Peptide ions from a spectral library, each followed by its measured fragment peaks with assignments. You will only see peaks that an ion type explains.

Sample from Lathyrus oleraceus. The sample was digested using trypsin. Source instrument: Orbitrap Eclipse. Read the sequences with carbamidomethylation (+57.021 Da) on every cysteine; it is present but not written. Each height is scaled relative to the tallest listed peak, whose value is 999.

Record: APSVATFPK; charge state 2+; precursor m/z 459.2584
84.081 (179) "imm(K-NH3)"
120.081 (436) "imm(F)"
129.102 (212) "y1-H2O"
130.086 (86) "y1-NH3"
141.102 (530) "a2"
147.113 (152) "y1"
157.097 (158) "int. PS-CO"
159.113 (159) "int. SV-CO"
167.081 (73) "int. PS-H2O"
169.097 (204) "b2"
185.092 (172) "int. PS"
187.108 (55) "int. SV"
226.155 (165) "y2-H2O"
238.119 (79) "b3-H2O"
244.166 (907) "y2"
256.129 (100) "b3"
258.145 (32) "int. SVA"
266.150 (106) "int. PSV-H2O"
284.161 (59) "int. PSV"
327.204 (48) "a4"
337.188 (51) "b4-H2O"
355.198 (74) "b4"
359.193 (69) "int. SVAT"
391.235 (220) "y3"
414.735 (36) "y8-H2O(2+)"
423.741 (815) "y8(2+)"
456.246 (30) "int. PSVAT"
492.283 (161) "y4"
545.311 (58) "y5-H2O"
563.320 (508) "y5"
603.314 (44) "int. PSVATF"
662.388 (364) "y6"
731.410 (71) "y7-H2O"
749.420 (999) "y7"
846.473 (92) "y8"
Probability: 99%

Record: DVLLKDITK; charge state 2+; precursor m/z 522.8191
84.080 (290) "imm(K-NH3)"
86.096 (444) "imm(L/I)"
129.102 (326) "y1-H2O"
130.086 (172) "y1-NH3"
147.113 (220) "y1"
187.108 (999) "a2"
215.103 (335) "b2"
230.150 (40) "y2-H2O"
248.161 (158) "y2"
328.188 (158) "b3"
357.215 (64) "int. LKD"
361.244 (90) "y3"
415.772 (90) "y7(2+)"
470.298 (77) "int. LLKD"
476.273 (106) "y4"
604.368 (212) "y5"
684.398 (58) "b6"
717.452 (195) "y6"
830.537 (135) "y7"
Probability: 99%